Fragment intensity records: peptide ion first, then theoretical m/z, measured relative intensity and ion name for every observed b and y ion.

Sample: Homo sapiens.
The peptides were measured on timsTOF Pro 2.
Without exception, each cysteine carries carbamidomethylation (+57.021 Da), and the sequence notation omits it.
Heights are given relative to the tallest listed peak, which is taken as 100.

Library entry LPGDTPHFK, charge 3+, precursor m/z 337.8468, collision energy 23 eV
264.650 100 y4²⁺
294.181 41 y2
401.198 62 y7²⁺
431.240 45 y3
449.725 59 y8²⁺
528.293 31 y4
629.341 35 y5
744.367 57 y6
801.389 53 y7

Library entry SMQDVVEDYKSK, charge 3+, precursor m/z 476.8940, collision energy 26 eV
362.240 53 y3
385.190 77 y6²⁺
434.724 51 y7²⁺
462.165 42 b4
525.303 27 y4
541.772 77 y9²⁺
561.234 20 b5
605.801 25 y10²⁺
640.330 36 y5
671.321 8 y11²⁺
769.373 100 y6
868.441 76 y7
967.509 85 y8
1082.536 17 y9

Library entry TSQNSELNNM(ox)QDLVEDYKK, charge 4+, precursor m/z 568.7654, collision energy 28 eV
275.208 65 y2
391.208 71 y6²⁺
431.188 35 b4
438.271 69 y3
505.264 81 y8²⁺
518.221 100 b5
553.298 37 y4
569.293 90 y9²⁺
642.811 80 y10²⁺
647.263 24 b6
682.341 43 y5
781.409 11 y6
813.396 65 y13²⁺
874.390 68 b8
894.493 76 y7
1009.520 10 y8

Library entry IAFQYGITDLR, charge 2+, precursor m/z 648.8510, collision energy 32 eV
288.203 9 y2
332.197 17 b3
403.230 16 y3
460.255 35 b4
504.278 33 y4
617.362 35 y5
623.319 25 b5
674.383 87 y6
680.340 9 b6
793.424 11 b7
837.446 100 y7
965.505 67 y8
1009.499 9 b9
1112.573 22 y9
1122.583 2 b10
1183.611 28 y10

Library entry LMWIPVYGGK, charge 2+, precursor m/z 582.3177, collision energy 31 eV
245.132 12 b2
261.156 12 y3
424.219 27 y4
431.211 16 b3
523.287 36 y5
544.295 8 b4
620.340 100 y6
641.348 15 b5
733.424 30 y7
903.480 39 b7
919.504 26 y8
1017.523 6 b9
1050.544 25 y9

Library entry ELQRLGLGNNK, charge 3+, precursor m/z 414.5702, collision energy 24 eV
432.220 100 y4
436.259 47 y8²⁺
500.288 43 y9²⁺
527.294 32 b4
545.304 24 y5
556.830 59 y10²⁺
602.326 49 y6
697.399 35 b6
715.410 17 y7
810.483 9 b7
981.548 27 b9

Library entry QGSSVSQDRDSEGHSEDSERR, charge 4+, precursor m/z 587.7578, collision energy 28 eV
273.119 41 b3
274.151 74 y4²⁺
396.186 71 y6²⁺
439.702 71 y7²⁺
473.223 60 b9²⁺
508.231 75 y8²⁺
536.742 68 y9²⁺
601.263 35 y10²⁺
644.779 42 y11²⁺
667.284 46 b13²⁺
702.293 34 y12²⁺
791.364 39 y6
878.396 29 y7
901.365 100 b17²⁺
1009.402 26 b19²⁺

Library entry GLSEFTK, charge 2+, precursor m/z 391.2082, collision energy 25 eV
248.160 100 y2
395.229 66 y3
524.271 89 y4
611.304 90 y5
635.304 60 b6

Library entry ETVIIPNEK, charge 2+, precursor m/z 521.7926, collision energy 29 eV
390.198 31 y3
487.251 100 y4
600.335 38 y5
713.419 57 y6
812.488 25 y7

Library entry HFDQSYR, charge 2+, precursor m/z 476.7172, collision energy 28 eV
285.135 19 b2
338.182 28 y2
400.162 21 b3
425.214 20 y3
528.220 8 b4
553.273 27 y4
615.252 9 b5
668.300 93 y5
815.368 100 y6

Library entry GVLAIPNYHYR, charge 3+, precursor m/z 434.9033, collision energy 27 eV
341.218 45 b4
425.204 49 y6²⁺
475.241 60 y3
481.746 67 y7²⁺
638.305 68 y4
752.347 100 y5
849.400 69 y6
962.484 11 y7

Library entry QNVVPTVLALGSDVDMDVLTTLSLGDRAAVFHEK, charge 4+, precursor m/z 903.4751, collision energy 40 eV
342.177 49 b3
441.246 29 b4
639.346 52 b6
659.351 44 y5
721.891 13 y13²⁺
738.414 34 b7
772.415 30 y14²⁺
822.939 100 y15²⁺
851.499 36 b8
879.481 57 y16²⁺
922.536 26 b9
986.529 65 y18²⁺
1035.620 22 b10
1109.562 57 y20²⁺
1216.610 81 y22²⁺
1260.126 88 y23²⁺
1288.637 72 y24²⁺
1345.179 60 y25²⁺